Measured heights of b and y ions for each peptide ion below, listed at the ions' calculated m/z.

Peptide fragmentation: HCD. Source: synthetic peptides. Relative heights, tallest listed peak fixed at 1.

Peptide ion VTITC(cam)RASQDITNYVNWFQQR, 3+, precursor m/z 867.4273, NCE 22
```
175.119:0.139 "y1"
201.123:0.366 "b2"
303.178:0.110 "y2"
431.236:0.252 "y3"
489.251:0.172 "y7^2"
566.774:0.362 "b10^2"
570.783:0.052 "y8^2"
578.305:0.442 "y4"
623.316:0.085 "b11^2"
673.840:0.146 "b12^2"
678.328:0.125 "y10^2"
730.862:0.191 "b13^2"
764.384:0.397 "y5"
802.424:0.069 "b7"
812.393:0.758 "b14^2"
856.413:0.195 "y13^2"
878.427:1.000 "y6"
977.495:0.557 "y7"
1011.989:0.213 "b17^2"
1017.515:0.080 "b9"
1085.523:0.080 "b18^2"
1132.542:0.216 "b10"
1140.558:0.180 "y8"
1144.037:0.089 "y18^2"
1200.579:0.094 "y19^2"
1245.626:0.186 "b11"
1254.601:0.195 "y9"
1346.673:0.094 "b12"
1355.649:0.179 "y10"
```

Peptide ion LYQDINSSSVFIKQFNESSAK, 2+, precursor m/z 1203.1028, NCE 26
```
277.155:0.188 "b2"
305.182:0.277 "y3"
392.214:0.411 "y4"
405.213:0.195 "b3"
520.240:0.810 "b4"
521.257:0.236 "y5"
633.324:0.294 "b5"
635.299:0.373 "y6"
747.367:0.238 "b6"
782.368:0.439 "y7"
834.399:0.188 "b7"
886.944:0.212 "y16^2"
910.427:0.644 "y8"
921.431:0.161 "b8"
943.486:0.640 "y17^2"
1001.000:0.346 "y18^2"
1038.521:1.000 "y9"
1065.029:0.594 "y19^2"
1151.605:0.511 "y10"
1254.600:0.239 "b11"
1298.674:0.897 "y11"
1397.742:0.203 "y12"
1484.774:0.420 "y13"
1571.806:0.312 "y14"
1658.838:0.369 "y15"
1772.881:0.440 "y16"
```

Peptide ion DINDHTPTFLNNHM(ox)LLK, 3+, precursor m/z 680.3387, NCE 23
```
147.113:0.305 "y1"
229.118:0.252 "b2"
260.197:0.101 "y2"
373.281:0.058 "y3"
386.213:0.071 "y6^2"
443.234:0.255 "y7^2"
458.188:0.141 "b4"
499.776:0.201 "y8^2"
520.316:0.065 "y4"
521.235:0.083 "b9^2"
573.310:0.092 "y9^2"
577.777:0.086 "b10^2"
595.247:0.161 "b5"
657.375:0.171 "y5"
672.361:0.501 "y11^2"
696.295:0.281 "b6"
722.884:0.402 "y12^2"
760.350:0.082 "b13^2"
771.418:0.173 "y6"
791.414:0.483 "y13^2"
833.868:0.091 "b14^2"
848.927:0.351 "y14^2"
885.461:0.531 "y7"
890.410:0.764 "b15^2"
894.395:0.161 "b8"
905.949:0.969 "y15^2"
946.952:1.000 "b16^2"
1041.464:0.371 "b9"
1154.548:0.071 "b10"
1343.714:0.058 "y11"
```

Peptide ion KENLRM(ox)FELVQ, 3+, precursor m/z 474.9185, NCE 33
```
147.076:1.000 "y1"
246.145:0.074 "y2"
258.145:0.015 "b2"
321.190:0.006 "b5^2"
372.188:0.008 "b3"
394.708:0.018 "b6^2"
468.242:0.067 "b7^2"
469.742:0.003 "y7^2"
485.272:0.006 "b4"
532.763:0.574 "b8^2"
583.305:0.008 "y9^2"
589.305:0.457 "b9^2"
638.840:0.054 "b10^2"
641.373:0.015 "b5"
788.408:0.006 "b6"
935.477:0.007 "b7"
1064.519:0.047 "b8"
1177.603:0.039 "b9"
```

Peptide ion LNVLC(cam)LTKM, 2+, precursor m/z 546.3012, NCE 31
```
150.058:0.060 "y1"
228.134:1.000 "b2"
278.153:0.238 "y2"
326.661:0.008 "y5^2"
327.203:0.314 "b3"
379.201:0.187 "y3"
383.204:0.012 "y6^2"
432.738:0.008 "y7^2"
440.287:0.029 "b4"
492.285:0.122 "y4"
600.317:0.040 "b5"
652.316:0.457 "y5"
713.401:0.020 "b6"
765.400:0.515 "y6"
814.449:0.019 "b7"
864.468:0.376 "y7"
978.511:0.229 "y8"
```

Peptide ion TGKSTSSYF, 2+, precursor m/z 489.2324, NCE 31
```
159.076:0.025 "b2"
166.086:1.000 "y1"
287.171:0.048 "b3"
329.150:0.295 "y2"
374.203:0.067 "b4"
416.182:0.007 "y3"
475.251:0.043 "b5"
503.214:0.004 "y4"
562.283:0.065 "b6"
649.315:0.375 "b7"
812.378:0.177 "b8"
819.388:0.023 "y7"
876.410:0.037 "y8"
```

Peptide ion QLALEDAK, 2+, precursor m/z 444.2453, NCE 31
```
147.113:0.347 "y1"
218.150:1.000 "y2"
242.150:0.090 "b2"
288.155:0.052 "y5^2"
313.187:0.053 "b3"
323.674:0.015 "y6^2"
333.177:0.333 "y3"
462.219:0.659 "y4"
575.304:0.537 "y5"
646.341:0.986 "y6"
741.378:0.031 "b7"
759.425:0.091 "y7"
```

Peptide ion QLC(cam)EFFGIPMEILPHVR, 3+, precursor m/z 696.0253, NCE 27
```
175.119:0.157 "y1"
508.299:0.419 "y4"
546.305:1.000 "y9^2"
621.383:0.150 "y5"
734.467:0.139 "y6"
863.510:0.215 "y7"
882.381:0.141 "b7"
994.550:0.099 "y8"
995.466:0.088 "b8"
1091.603:0.526 "y9"
1812.881:0.073 "b15"
```

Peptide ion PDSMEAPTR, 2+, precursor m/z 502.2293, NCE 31
```
175.119:0.100 "y1"
213.087:0.607 "b2"
276.167:0.017 "y2"
300.119:0.365 "b3"
352.673:0.010 "y6^2"
373.219:0.283 "y3"
396.189:0.009 "y7^2"
431.159:0.049 "b4"
444.257:0.494 "y4"
560.202:0.067 "b5"
573.299:0.551 "y5"
704.340:0.254 "y6"
791.372:1.000 "y7"
906.399:0.800 "y8"
```

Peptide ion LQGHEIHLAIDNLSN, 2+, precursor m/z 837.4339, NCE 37
```
133.061:0.124 "y1"
220.093:0.092 "y2"
242.150:0.299 "b2"
299.171:0.082 "b3"
408.212:0.924 "b7^2"
436.230:0.175 "b4"
464.754:0.776 "b8^2"
500.272:1.000 "b9^2"
556.814:0.217 "b10^2"
565.273:0.483 "b5"
614.328:0.552 "b11^2"
671.349:0.283 "b12^2"
678.357:0.462 "b6"
815.416:0.670 "b7"
928.500:0.350 "b8"
999.537:0.391 "b9"
1112.621:0.059 "b10"
1227.648:0.134 "b11"
1341.691:0.126 "b12"
```

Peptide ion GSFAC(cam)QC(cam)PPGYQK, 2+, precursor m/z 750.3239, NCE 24
```
145.061:0.006 "b2"
147.113:0.076 "y1"
275.171:0.106 "y2"
292.129:0.141 "b3"
363.166:0.146 "b4"
438.235:0.049 "y3"
489.229:0.010 "y8^2"
495.256:0.048 "y4"
523.197:0.076 "b5"
569.244:0.173 "y9^2"
592.309:0.147 "y5"
604.763:0.120 "y10^2"
651.255:0.087 "b6"
678.297:0.137 "y11^2"
689.362:1.000 "y6"
721.813:0.011 "y12^2"
811.286:0.208 "b7"
849.392:0.346 "y7"
908.339:0.026 "b8"
977.451:0.167 "y8"
1005.392:0.015 "b9"
1062.413:0.026 "b10"
1137.482:0.274 "y9"
1208.519:0.110 "y10"
1225.476:0.062 "b11"
1353.535:0.040 "b12"
1355.587:0.007 "y11"
```

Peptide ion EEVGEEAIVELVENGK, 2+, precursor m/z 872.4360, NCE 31
```
147.113:0.022 "y1"
204.134:0.129 "y2"
259.092:0.921 "b2"
318.177:0.277 "y3"
358.161:0.154 "b3"
415.182:0.198 "b4"
447.220:0.469 "y4"
544.225:0.080 "b5"
546.288:0.339 "y5"
659.372:0.322 "y6"
673.268:0.042 "b6"
744.305:0.176 "b7"
788.415:0.513 "y7"
857.389:0.103 "b8"
887.483:1.000 "y8"
956.457:0.031 "b9"
1000.567:0.590 "y9"
1071.604:0.570 "y10"
1200.647:0.374 "y11"
1329.690:0.123 "y12"
1386.711:0.363 "y13"
1485.780:0.038 "y14"
```

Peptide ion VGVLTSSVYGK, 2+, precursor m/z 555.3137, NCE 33
```
147.113:0.273 "y1"
157.097:0.328 "b2"
204.134:0.221 "y2"
256.166:0.621 "b3"
367.198:0.431 "y3"
369.250:0.043 "b4"
371.193:0.027 "y7^2"
427.735:0.030 "y8^2"
466.266:0.084 "y4"
553.298:0.171 "y5"
640.330:0.412 "y6"
741.378:1.000 "y7"
854.462:0.675 "y8"
953.530:0.094 "y9"
1010.552:0.322 "y10"
```

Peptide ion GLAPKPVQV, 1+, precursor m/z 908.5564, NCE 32
```
171.113:0.095 "b2"
242.150:0.147 "b3"
246.145:0.408 "y2"
339.203:0.074 "b4"
345.213:0.050 "y3"
442.266:1.000 "y4"
467.298:0.032 "b5"
564.350:0.076 "b6"
570.361:0.152 "y5"
663.419:0.149 "b7"
667.414:0.849 "y6"
738.451:0.173 "y7"
791.477:0.084 "b8"
```